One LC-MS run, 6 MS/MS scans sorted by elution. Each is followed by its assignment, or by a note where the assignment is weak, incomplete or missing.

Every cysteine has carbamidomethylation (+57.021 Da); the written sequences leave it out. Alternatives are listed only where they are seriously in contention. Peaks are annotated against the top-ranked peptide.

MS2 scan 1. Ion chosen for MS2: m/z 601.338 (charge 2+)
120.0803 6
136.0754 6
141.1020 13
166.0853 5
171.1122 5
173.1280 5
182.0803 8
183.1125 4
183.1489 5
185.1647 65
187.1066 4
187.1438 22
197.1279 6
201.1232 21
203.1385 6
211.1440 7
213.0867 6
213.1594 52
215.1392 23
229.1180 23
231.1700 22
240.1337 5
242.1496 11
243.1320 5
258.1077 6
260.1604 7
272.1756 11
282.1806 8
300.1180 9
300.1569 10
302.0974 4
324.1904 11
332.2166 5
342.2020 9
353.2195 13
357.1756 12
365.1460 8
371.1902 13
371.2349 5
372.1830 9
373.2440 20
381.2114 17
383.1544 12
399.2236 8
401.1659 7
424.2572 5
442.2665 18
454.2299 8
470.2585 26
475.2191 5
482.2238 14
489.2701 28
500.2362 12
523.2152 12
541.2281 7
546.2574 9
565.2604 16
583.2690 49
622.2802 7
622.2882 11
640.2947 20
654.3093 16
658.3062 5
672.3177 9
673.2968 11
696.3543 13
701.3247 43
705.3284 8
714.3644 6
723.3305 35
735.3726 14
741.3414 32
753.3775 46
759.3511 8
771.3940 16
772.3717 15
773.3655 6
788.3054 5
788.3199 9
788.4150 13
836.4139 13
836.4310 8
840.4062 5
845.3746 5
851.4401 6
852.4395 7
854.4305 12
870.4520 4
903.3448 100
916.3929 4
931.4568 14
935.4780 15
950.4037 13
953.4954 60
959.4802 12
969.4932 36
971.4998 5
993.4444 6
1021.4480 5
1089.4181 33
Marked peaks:
231.1700,y2 +LV
332.2166,y3 +T
213.1594,b2 +IV
371.2349,b4 +SA
771.3940,b8
870.4520,b9 +V
971.4998,b10 +T
282.1806,b3-H2O
353.2195,b4-H2O
753.3775,b8-H2O
852.4395,b9-H2O
953.4954,b10-H2O
185.1647,a2
300.1180,int(PDS)
401.1659,int(PDST)
500.2362,int(PDSTV)
Call: IVSAPDSTVTLV, probability 0.75 or other, probability 0.25

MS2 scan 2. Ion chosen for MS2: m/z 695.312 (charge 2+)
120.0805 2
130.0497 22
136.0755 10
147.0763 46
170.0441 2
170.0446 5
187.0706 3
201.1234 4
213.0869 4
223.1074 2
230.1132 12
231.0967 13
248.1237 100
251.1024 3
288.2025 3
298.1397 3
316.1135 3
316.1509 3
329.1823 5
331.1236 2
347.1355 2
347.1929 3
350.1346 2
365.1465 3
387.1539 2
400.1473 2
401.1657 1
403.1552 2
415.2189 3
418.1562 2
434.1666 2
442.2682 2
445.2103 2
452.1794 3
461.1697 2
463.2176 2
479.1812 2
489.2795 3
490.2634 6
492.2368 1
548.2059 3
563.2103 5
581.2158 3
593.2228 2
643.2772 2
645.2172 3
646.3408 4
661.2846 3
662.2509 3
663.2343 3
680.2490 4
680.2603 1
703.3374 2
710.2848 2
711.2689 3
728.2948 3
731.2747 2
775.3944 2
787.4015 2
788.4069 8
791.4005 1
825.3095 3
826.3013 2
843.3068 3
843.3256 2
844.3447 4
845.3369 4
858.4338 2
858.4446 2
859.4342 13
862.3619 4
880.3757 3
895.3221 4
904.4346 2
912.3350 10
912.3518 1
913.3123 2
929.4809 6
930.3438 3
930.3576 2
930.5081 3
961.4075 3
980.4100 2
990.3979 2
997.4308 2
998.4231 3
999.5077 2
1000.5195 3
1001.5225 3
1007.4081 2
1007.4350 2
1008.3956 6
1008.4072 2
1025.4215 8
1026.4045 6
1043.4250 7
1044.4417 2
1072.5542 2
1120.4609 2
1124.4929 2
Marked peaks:
147.0763,y1 +Q
248.1237,y2 +T
347.1929,y3 +V
251.1024,b2 +YS
365.1465,b3 +N
452.1794,b4 +S
581.2158,b5 +E
728.2948,b6 +F
843.3068,b7 +D
930.3438,b8 +S
1043.4250,b9 +L
130.0497,y1-NH3
230.1132,y2-H2O
231.0967,y2-NH3
329.1823,y3-H2O
442.2682,y4-H2O
791.4005,y7-H2O
347.1355,b3-H2O
434.1666,b4-H2O
563.2103,b5-H2O
710.2848,b6-H2O
711.2689,b6-NH3
825.3095,b7-H2O
826.3013,b7-NH3
912.3350,b8-H2O
913.3123,b8-NH3
1025.4215,b9-H2O
1026.4045,b9-NH3
1124.4929,b10-H2O
223.1074,a2
201.1234,int(SL)
298.1397,int(DSL-H2O)
316.1509,int(DSL)
331.1236,int(NSE)
350.1346,int(FDS)
415.2189,int(DSLV)
418.1562,int(SNSE)
463.2176,int(FDSL)
120.0805,immonium F
136.0755,immonium Y
Call: YSNSEFDSLVTQ, probability 0.99
Calculated monoisotopic mass: 1388.6096 Da | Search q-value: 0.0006 | Termini: one end was not made by the enzyme | Residues whose order the peaks leave open: Y1-S2

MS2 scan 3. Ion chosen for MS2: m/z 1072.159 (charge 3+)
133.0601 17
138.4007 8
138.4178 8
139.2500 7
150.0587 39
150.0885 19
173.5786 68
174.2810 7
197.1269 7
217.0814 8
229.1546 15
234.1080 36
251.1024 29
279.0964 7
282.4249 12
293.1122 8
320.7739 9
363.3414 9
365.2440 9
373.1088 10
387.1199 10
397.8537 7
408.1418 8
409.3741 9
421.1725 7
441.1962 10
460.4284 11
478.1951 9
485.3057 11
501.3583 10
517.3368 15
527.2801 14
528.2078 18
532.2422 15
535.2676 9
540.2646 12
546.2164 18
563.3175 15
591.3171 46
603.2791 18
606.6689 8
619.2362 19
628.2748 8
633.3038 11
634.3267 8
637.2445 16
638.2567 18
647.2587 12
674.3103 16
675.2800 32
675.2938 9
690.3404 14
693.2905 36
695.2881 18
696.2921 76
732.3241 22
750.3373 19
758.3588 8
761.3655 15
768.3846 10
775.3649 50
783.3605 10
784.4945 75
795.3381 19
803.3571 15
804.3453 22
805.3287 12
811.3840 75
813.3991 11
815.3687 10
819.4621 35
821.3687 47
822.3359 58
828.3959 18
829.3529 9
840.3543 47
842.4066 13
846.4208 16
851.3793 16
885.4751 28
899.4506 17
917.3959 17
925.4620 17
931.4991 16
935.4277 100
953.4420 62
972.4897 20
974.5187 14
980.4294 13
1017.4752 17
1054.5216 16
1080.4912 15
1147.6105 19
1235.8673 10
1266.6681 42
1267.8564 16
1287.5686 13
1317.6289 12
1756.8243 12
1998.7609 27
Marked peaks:
133.0601,y1 +N
234.1080,y2 +T
638.2567,y6
851.3793,y9 +GGV
980.4294,y10 +E
279.0964,b2 +DY
408.1418,b3 +E
637.2445,b5 +QT
750.3373,b6 +L
821.3687,b7 +A
1017.4752,b9 +PV
217.0814,y2-NH3
619.2362,b5-H2O
732.3241,b6-H2O
803.3571,b7-H2O
804.3453,b7-NH3
251.1024,a2
Call: DYEQTLAPVYGDAATPDDLVVEGGVDTTSTN as its M+1 isotope, probability 0.90
Calculated monoisotopic mass: 3212.4521 Da | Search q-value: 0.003 | Residues whose order the peaks leave open: D1-Y2, Q4-T5, P8-V9, Y10-V21, G23-V25, D26-S29

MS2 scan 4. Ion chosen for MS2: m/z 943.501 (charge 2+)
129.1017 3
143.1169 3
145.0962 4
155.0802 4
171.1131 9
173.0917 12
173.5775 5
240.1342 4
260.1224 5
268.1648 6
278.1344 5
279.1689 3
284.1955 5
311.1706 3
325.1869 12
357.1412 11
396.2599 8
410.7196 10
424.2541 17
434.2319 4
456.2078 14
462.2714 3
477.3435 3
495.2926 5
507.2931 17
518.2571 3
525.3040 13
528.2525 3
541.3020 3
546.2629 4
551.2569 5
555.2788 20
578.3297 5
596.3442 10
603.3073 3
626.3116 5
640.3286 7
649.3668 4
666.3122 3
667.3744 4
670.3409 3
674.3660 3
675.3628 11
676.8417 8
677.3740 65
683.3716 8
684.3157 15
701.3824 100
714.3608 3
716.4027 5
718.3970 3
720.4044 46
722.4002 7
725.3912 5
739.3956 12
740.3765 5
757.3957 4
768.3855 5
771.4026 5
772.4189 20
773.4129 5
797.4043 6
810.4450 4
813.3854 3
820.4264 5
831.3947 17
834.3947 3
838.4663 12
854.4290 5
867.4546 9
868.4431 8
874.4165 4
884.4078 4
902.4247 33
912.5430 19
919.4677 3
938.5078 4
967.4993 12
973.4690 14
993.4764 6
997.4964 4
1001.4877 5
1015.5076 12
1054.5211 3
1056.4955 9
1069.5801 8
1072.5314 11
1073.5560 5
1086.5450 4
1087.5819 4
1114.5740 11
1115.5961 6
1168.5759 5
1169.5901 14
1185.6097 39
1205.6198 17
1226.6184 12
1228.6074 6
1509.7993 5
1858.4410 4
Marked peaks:
278.1344,y3 +TAS
434.2319,y5 +GV
701.3824,y8 +PGL
772.4189,y9 +A
171.1131,b2 +AV
284.1955,b3 +L
525.3040,b6 +PGS
640.3286,b7 +D
739.3956,b8 +V
838.4663,b9 +V
967.4993,b10 +E
1114.5740,b11 +F
1185.6097,b12 +A
1509.7993,b16
260.1224,y3-H2O
683.3716,y8-H2O
507.2931,b6-H2O
143.1169,a2
268.1648,int(LPG)
325.1869,int(PGLG)
357.1412,int(PGSD)
424.2541,int(PGLGV)
456.2078,int(PGSDV)
555.2788,int(PGSDVV)
Call: AVLPGSDVVEFAPGLGVTAS, probability 0.99
Calculated monoisotopic mass: 1884.9833 Da | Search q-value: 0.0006 | Termini: one end was not made by the enzyme | Residues whose order the peaks leave open: A1-V2, P4-S6, P13-L15, T18-S20

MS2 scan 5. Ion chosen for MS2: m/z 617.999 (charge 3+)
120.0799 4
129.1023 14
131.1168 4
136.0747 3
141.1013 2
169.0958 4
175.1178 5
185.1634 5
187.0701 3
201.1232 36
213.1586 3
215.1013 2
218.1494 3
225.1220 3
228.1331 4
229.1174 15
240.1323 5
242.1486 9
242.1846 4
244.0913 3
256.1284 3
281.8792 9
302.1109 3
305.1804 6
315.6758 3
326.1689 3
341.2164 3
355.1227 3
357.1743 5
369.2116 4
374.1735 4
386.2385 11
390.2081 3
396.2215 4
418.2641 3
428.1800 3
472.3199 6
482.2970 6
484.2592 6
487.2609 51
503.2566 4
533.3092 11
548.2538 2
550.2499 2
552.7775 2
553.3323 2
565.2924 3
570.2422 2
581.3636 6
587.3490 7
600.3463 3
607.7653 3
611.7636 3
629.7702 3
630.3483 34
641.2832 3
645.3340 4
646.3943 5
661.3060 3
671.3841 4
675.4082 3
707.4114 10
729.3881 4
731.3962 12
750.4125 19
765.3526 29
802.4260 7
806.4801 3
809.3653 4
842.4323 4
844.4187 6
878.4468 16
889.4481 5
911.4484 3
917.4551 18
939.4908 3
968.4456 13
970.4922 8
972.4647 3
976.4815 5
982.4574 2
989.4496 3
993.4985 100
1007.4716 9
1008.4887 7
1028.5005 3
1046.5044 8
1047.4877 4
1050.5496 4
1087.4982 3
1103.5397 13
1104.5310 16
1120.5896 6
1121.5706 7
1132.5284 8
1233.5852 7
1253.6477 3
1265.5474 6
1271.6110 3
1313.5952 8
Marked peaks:
305.1804,y3 +TGK
418.2641,y4 +I
630.3483,y6 +PD
315.6758,y6 2+
731.3962,y7 +T
802.4260,y8 +A
917.4551,y9 +D
1046.5044,y10 +E
242.1846,b2 +IK
707.4114,b7
806.4801,b8 +V
1050.5496,b10 +ED
1121.5706,b11 +A
129.1023,y1-H2O
201.1232,y4-NH3 2+
1028.5005,y10-H2O
552.7775,b11-NH3 2+
844.4187,b17-H2O 2+
240.1323,int(PAA)
326.1689,int(PEV)
565.2924,int(PAAPEV)
570.2422,int(PEVED)
Call: IKPAAPEVEDATPDITGK, probability 0.90
Calculated monoisotopic mass: 1850.9626 Da | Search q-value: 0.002 | Termini: one end was not made by the enzyme | Residues whose order the peaks leave open: I1-K2, P3-E7, P13-D14, T16-K18

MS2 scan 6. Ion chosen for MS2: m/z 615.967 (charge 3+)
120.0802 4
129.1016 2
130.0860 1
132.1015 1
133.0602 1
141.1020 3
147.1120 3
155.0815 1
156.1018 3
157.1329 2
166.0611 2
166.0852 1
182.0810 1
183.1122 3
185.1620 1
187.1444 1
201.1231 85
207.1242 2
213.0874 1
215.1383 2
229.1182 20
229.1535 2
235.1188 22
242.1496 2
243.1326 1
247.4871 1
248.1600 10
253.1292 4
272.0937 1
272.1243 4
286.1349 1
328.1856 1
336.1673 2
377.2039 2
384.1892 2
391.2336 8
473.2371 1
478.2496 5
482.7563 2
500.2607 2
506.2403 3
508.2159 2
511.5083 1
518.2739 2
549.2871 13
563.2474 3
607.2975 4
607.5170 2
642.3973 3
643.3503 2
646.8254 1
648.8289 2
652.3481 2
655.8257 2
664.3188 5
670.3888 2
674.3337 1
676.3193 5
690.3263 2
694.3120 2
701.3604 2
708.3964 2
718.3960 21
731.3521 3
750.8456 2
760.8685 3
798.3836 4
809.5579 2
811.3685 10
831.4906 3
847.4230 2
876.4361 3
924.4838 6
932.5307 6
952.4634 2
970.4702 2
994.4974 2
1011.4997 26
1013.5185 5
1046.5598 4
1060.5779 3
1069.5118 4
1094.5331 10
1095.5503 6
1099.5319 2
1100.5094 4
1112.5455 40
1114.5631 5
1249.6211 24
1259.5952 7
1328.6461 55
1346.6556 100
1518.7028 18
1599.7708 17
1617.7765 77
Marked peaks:
147.1120,y1 +K
248.1600,y2 +T
377.2039,y3 +E
478.2496,y4 +T
549.2871,y5 +A
664.3188,y6 +D
1011.4997,y9 +SIF
1112.5455,y10 +T
1346.6556,y12 +PH
731.3521,y13 2+ +D
1518.7028,y14 +G
1617.7765,y15 +V
229.1182,b2 +DI
328.1856,b3 +V
129.1016,y1-H2O
130.0860,y1-NH3
1094.5331,y10-H2O
1328.6461,y12-H2O
750.8456,y14-H2O 2+
1599.7708,y15-H2O
201.1231,a2
207.1242,int(PH-CO)
213.0874,int(DP)
235.1188,int(PH)
272.1243,int(VGD)
336.1673,int(PHT)
120.0802,immonium F
Call: DIVGDPHTSIFDATETK, probability 0.99
Calculated monoisotopic mass: 1844.8792 Da | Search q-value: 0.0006 | Termini: one end was not made by the enzyme | Residues whose order the peaks leave open: D1-I2, P6-H7, S9-F11

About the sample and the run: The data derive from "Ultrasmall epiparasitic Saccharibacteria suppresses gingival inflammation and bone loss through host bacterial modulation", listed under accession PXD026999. Source species: Schaalia odontolytica. The study asks how association with the ultrasmall epibiont Saccharibacteria (TM7) changes its host bacterium Schaalia odontolytica XH001 and its ability to induce periodontal inflammation. Cell wall proteomes of XH001 cultures with and without the TM7 epibiont (5 biological replicates each) were compared by nanoLC-MS/MS. Sample conditions: material: cell wall; medium: brain heart infusion (BHI) broth; time: 24 h growth; extract: mutanolysin-released cell wall proteins. Digestion: trypsin. MS/MS acquired on Orbitrap Fusion.